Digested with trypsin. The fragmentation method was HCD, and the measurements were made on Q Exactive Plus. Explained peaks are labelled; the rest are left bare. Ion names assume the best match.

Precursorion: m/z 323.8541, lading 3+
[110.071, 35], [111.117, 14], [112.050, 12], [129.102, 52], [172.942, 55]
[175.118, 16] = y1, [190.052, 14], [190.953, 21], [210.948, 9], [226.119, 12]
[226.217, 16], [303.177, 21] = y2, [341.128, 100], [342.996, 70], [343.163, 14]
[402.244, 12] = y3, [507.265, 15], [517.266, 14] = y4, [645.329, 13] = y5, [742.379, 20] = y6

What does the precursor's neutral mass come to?
968.540 Da, where the mass equals 3 times (m/z − 1.00728).

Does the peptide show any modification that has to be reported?
No, none.

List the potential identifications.
VKPQDVQR
How sure: 0.99

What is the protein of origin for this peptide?
Large ribosomal subunit protein bL25 (rplY, Q9KRK0), residues 70 to 77.

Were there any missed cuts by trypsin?
No, none.

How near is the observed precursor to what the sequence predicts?
From the calculated m/z, 323.8541, an error of +0.1 ppm follows.